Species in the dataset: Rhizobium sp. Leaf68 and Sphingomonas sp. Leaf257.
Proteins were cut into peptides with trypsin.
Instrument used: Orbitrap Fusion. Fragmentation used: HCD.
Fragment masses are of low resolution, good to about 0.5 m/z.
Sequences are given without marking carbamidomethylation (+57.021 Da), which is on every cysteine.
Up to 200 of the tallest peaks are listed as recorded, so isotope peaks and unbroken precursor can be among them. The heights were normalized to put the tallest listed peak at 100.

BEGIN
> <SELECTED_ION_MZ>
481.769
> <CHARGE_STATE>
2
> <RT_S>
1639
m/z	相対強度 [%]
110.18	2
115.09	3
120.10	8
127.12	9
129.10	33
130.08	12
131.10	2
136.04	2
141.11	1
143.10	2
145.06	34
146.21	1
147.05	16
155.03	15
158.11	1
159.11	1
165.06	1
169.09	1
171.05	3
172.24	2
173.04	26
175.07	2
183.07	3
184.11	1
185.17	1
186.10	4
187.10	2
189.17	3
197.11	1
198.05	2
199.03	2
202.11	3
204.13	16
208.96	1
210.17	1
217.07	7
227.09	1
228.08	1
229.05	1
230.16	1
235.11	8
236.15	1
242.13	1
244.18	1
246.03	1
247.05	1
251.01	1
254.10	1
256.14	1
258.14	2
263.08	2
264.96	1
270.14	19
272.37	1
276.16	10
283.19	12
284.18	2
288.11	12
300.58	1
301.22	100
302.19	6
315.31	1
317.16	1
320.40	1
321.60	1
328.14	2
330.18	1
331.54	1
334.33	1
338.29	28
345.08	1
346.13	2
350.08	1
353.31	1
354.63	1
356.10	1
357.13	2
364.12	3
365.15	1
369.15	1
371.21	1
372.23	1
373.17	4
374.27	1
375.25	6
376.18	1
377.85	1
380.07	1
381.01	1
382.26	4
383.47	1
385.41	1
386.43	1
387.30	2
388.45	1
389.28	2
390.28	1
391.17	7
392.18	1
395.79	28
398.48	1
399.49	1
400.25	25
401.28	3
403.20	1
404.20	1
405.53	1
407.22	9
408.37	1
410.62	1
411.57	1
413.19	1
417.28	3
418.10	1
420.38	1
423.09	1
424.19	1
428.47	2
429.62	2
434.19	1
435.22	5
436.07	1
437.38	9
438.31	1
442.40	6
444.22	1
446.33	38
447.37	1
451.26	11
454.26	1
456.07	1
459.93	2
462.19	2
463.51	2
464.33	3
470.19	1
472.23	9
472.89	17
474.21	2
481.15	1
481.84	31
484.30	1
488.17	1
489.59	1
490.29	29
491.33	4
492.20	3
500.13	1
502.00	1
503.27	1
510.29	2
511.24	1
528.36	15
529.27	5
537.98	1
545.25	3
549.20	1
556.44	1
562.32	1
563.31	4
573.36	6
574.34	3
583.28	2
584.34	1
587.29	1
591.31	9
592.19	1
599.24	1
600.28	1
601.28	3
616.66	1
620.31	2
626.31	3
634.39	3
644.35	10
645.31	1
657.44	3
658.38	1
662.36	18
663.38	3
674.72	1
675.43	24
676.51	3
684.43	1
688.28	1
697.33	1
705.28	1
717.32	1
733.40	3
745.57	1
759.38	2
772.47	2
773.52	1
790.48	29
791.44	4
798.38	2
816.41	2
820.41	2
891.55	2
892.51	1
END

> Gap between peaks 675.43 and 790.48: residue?
The step is 115.05; aspartate (D) has residue mass 115.03 and matches it.

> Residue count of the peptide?
9 residues long.

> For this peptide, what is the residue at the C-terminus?
The residue is lysine (K).

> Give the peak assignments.
y3 301.22, y8(2+) 446.33, a2 145.06, y1-H2O 129.10, y7 790.48, y7(2+) 395.79, y6(2+) 338.29, b2 173.04, y4 400.25, y6 675.43, b3-H2O 270.14, b6 662.36, p-H2O(2+) 472.89, y1 147.05, y2 204.13, y5 528.36, b2-H2O 155.03, y3-H2O 283.19, b3 288.11, b6-H2O 644.35, a4 407.22, y8-H2O(2+) 437.38, imm(F) 120.10, b4 435.22, y5 iso1 529.27, y2-H2O 186.10, y4-H2O 382.26, b5 563.31, y7 iso1 791.44, a6 634.39, y4 iso1 401.28, y6-H2O 657.44, y6 iso1 676.51, b6 iso1 663.38, b5-H2O 545.25, b4-H2O 417.28, b8 816.41, y7-H2O 772.47, y8 891.55, b6-H2O iso1 645.31, y7-H2O iso1 773.52, y6-H2O iso1 658.38, b4 iso1 436.07, b4-H2O iso1 418.10, y8 iso1 892.51

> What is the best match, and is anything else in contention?
ATDFKVPGK - 0.99

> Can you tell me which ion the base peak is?
The m/z 301.22 peak is y3, meaning the last 3 residues (PGK), charge 1+.

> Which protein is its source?
Isocitrate dehydrogenase [NADP] (N4G62_18210, A0ABU5LVK1, Sphingomonas sanguinis), residues 141 to 149 (other genes whose proteins hold it: 2).

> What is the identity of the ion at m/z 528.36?
The identity of the m/z 528.36 peak is y5: the last 5 residues (KVPGK), charge 1+.

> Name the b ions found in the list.
b2, b3, b4, b5, b6 and b8.